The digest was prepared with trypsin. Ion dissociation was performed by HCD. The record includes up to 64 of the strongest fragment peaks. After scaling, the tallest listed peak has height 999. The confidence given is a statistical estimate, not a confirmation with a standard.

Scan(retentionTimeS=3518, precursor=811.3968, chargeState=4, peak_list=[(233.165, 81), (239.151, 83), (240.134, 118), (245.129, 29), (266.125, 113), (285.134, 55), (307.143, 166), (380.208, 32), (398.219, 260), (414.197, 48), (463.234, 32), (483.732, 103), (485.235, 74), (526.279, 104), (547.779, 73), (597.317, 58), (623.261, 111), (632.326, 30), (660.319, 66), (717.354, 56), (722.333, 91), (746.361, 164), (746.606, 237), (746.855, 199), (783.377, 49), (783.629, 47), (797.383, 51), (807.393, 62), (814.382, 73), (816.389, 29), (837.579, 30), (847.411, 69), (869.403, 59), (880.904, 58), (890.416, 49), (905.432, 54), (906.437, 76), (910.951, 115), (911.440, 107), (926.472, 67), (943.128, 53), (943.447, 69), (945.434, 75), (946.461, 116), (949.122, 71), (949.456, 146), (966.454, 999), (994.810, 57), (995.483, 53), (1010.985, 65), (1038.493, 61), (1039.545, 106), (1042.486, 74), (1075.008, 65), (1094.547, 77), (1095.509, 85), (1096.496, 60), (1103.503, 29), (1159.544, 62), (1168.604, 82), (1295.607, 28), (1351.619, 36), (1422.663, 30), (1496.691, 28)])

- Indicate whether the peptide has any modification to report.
  Yes. Reportable: carbamidomethylation on C13, carbamidomethylation on C23 and carbamidomethylation on C26.

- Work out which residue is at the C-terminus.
  Lysine (K)

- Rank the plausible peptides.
  IFHQATDLLEHQC[Carbamidomethyl]VQAEQKPFVC[Carbamidomethyl]GVC[Carbamidomethyl]K - 0.99

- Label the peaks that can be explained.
  233.165 a_2, 245.129 internal PF, 266.125 internal HQ, 285.134 internal FH, 307.143 y_2, 380.208 b_3-H2O, 398.219 b_3, 463.234 y_4, 483.732 y_8(2+), 526.279 b_4, 547.779 y_9(2+), 597.317 b_5, 623.261 y_5, 660.319 internal PFVC[Carbamidomethyl]GV, 717.354 b_12(2+), 722.333 y_6, 746.361 y_25(4+), 746.606 y_25(4+)+i, 746.855 y_25(4+)+2i, 797.383 b_13(2+), 869.403 y_7, 905.432 y_15(2+), 906.437 y_23(3+), 910.951 b_15(2+), 926.472 b_8, 946.461 b_16(2+), 949.122 y_24(3+), 949.456 y_24(3+)+i, 966.454 y_8, 994.810 y_25(3+), 1010.985 b_17(2+), 1039.545 b_9, 1075.008 b_18(2+), 1094.547 y_9, 1168.604 b_10